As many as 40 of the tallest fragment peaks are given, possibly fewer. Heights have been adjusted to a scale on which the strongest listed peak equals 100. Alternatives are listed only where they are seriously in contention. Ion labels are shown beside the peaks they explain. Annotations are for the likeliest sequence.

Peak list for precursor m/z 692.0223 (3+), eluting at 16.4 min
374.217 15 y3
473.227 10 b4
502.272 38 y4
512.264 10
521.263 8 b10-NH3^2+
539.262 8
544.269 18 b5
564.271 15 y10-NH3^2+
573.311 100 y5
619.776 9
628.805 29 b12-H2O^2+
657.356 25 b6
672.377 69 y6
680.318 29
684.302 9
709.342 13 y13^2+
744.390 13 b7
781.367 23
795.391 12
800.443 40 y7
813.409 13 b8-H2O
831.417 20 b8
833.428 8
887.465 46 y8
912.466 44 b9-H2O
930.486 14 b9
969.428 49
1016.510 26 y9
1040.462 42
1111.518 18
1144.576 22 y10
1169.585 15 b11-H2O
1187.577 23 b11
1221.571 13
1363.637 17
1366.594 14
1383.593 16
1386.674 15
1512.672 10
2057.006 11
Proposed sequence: (cam)-TAKDALSSVQESQVAQQAR
Probability: 0.30
Alternative assignments: TAK(cam)DALSSVQESQVAQQAR - 0.25; TAKD(cam)ALSSVQESQVAQQAR - 0.10
Neutral mass: 2073.045 Da

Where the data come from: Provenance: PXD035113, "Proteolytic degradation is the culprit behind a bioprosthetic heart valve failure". Sample: Homo sapiens. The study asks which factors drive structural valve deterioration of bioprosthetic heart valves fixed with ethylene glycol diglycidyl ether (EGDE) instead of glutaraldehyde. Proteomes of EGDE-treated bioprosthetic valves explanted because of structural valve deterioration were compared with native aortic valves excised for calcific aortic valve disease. The protease here was trypsin. Instrument for these spectra: maXis.